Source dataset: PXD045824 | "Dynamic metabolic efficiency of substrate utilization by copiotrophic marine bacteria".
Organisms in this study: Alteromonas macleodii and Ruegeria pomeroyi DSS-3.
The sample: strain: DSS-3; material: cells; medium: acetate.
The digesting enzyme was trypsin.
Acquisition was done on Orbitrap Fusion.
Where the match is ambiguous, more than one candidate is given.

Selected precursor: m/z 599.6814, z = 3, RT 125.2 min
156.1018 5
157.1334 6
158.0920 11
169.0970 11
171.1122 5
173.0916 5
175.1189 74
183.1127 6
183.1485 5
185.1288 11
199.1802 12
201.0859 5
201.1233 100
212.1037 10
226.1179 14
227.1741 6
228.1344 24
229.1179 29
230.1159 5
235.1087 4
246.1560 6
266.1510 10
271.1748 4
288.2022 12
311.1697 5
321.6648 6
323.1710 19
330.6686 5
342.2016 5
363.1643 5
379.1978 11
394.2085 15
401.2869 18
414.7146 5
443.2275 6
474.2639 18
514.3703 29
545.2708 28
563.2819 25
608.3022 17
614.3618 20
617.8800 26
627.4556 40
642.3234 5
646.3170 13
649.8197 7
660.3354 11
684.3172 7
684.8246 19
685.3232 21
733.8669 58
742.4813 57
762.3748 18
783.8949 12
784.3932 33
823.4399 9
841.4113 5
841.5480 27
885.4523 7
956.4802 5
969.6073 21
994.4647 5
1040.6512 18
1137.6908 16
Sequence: QTVYAPPAGAVDLLLIR [0.99]
Modified residues: none | Formula: C83H137N21O23 | Theoretical neutral mass: 1796.0196 Da | Backbone bonds with an ion: 13 of 16 | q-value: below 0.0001 | Organism: Ruegeria pomeroyi | Residues the ladder does not order: Q1-T2, V3-A5
Assignments:
156.1018 5 unassigned
157.1334 6 unassigned
158.0920 11 y1-NH3
169.0970 11 int AP
171.1122 5 int AV
173.0916 5 unassigned
175.1189 74 y1
183.1127 6 int TV-H2O
183.1485 5 unassigned
185.1288 11 unassigned
199.1802 12 int LL-CO
201.0859 5 unassigned
201.1233 100 int TV
212.1037 10 b2-H2O
226.1179 14 int PAG
227.1741 6 int LL
228.1344 24 int GAV
229.1179 29 int DL
230.1159 5 b2
235.1087 4 int YA
246.1560 6 unassigned
266.1510 10 int APP
271.1748 4 y2-NH3
288.2022 12 y2
311.1697 5 b3-H2O
321.6648 6 unassigned
323.1710 19 int PPAG
330.6686 5 unassigned
342.2016 5 int DLL
363.1643 5 unassigned
379.1978 11 unassigned
394.2085 15 int PPAGA
401.2869 18 y3
414.7146 5 unassigned
443.2275 6 unassigned
474.2639 18 unassigned
514.3703 29 y4
545.2708 28 b5-H2O
563.2819 25 b5
608.3022 17 unassigned
614.3618 20 unassigned
617.8800 26 y12 2+
627.4556 40 y5
642.3234 5 b6-H2O
646.3170 13 unassigned
649.8197 7 unassigned
660.3354 11 b6
684.3172 7 unassigned
684.8246 19 unassigned
685.3232 21 unassigned
733.8669 58 unassigned
742.4813 57 y6
762.3748 18 unassigned
783.8949 12 unassigned
784.3932 33 unassigned
823.4399 9 unassigned
841.4113 5 unassigned
841.5480 27 y7
885.4523 7 b9
956.4802 5 b10
969.6073 21 y9
994.4647 5 unassigned
1040.6512 18 y10
1137.6908 16 y11